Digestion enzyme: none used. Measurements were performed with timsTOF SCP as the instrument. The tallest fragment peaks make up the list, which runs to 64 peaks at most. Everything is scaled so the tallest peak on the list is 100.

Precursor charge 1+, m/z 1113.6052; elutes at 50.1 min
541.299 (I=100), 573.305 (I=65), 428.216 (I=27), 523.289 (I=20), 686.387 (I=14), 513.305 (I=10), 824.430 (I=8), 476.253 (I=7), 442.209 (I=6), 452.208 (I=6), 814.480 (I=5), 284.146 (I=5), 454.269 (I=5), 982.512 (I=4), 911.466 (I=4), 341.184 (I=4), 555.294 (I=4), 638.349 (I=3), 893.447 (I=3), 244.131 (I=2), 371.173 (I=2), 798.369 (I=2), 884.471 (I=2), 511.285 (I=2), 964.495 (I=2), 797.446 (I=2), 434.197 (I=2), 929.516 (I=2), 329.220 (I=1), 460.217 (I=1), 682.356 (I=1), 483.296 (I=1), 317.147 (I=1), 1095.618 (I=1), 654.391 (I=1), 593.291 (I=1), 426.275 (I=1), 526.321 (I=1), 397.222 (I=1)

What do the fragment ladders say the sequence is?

With m/z 1113.6052 and charge 1+, the precursor has a neutral mass of 1112.598 Da.

y series, read from the C-terminus, beginning at water plus a proton (19.018):
y 476.253: +457.235 = a gap of unknown composition
y 573.305: +97.052 = P
y 686.387: +113.082 = L/I
y 814.480: +128.093 = K
y 929.516: +115.036 = D
Remainder from the last y ion to MH+: 184.09 = maybe P + S; order not shown

b-ion ladder, read starting at the N-terminus, from a single proton (1.007):
b 428.216: +427.209 = a gap of unknown composition
b 541.299: +113.083 = L/I
b 638.349: +97.050 = P
b 824.430: +186.081 = W
b 911.466: +87.036 = S
b 982.512: +71.046 = A
Delta mass, final b ion to full peptide (MH+ minus water): 113.08 = L/I

The steps fix [gap 184.09]DKLPWSAL, where a mass stands for residues that they leave open. Leu and Ile weigh the same, so both are written L.

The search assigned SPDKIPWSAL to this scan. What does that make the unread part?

SP weighs 184.085, for the gap of 184.09.
The whole peptide comes to 1112.587 Da, against 1112.598 measured.

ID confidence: confident, 99%
Annotation: 476.253 y4; 573.305 y5; 686.387 y6; 814.480 y7; 929.516 y8; 428.216 b4; 541.299 b5; 638.349 b6; 824.430 b7; 911.466 b8; 982.512 b9; 555.294 y5-H2O; 797.446 y7-NH3; 523.289 b5-H2O; 893.447 b8-H2O; 964.495 b9-H2O; 513.305 a5; 244.131 int. DK; 341.184 int. PDK; 371.173 int. PWS; 397.222 int. IPW; 442.209 int. PWSA; 454.269 int. PDKI